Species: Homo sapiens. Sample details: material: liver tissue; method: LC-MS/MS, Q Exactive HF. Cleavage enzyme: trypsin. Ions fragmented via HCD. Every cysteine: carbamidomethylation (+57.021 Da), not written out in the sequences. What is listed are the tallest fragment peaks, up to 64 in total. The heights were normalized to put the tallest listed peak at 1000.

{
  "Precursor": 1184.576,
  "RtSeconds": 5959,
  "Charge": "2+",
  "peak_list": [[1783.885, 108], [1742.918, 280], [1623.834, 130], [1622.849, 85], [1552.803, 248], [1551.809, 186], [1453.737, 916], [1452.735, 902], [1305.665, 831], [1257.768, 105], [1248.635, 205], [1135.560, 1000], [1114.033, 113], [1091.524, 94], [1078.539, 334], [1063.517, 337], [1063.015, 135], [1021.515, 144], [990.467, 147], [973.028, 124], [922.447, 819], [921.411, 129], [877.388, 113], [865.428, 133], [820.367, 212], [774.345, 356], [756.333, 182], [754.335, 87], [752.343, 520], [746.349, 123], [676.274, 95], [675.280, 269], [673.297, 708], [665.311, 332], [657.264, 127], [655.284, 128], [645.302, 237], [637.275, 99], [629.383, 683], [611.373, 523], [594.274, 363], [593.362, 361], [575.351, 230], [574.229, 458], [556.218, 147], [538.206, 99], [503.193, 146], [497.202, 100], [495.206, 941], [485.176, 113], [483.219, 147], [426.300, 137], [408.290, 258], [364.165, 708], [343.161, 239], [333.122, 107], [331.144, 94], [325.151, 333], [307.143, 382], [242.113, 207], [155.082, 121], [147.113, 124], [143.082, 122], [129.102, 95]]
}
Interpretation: [Carbamyl]-VTPGSTCAVFGLGGVGLSAVMGCK [0.99]
Modifications: carbamylation on the N-terminus
Theoretical neutral mass: 2367.1385 Da
Explained intensity: 61%
Observed mass: 2367.137 Da
Order not shown by the fragments: P3-C7
Marked peaks: y1-H2O (129.102) | b1 (143.082) | y1 (147.113) | PG internal (155.082) | PGS internal (242.113) | y2 (307.143) | CAV internal (331.144) | TCA internal (333.122) | TPGS internal (343.161) | y3 (364.165) | y4 (495.206) | PGSTC internal (503.193) | PGSTCA internal (574.229) | y5 (594.274) | y6 (665.311) | y7 (752.343) | y8 (865.428) | y9 (922.447) | y10 (1021.515) | y22 2+ (1063.015) | y22 2+ 13C (1063.517) | y11 (1078.539) | y12 (1135.560) | y13 (1248.635) | y14 (1305.665) | y15 (1452.735) | y15 13C (1453.737) | y16 (1551.809) | y16 13C (1552.803) | y17 (1622.849)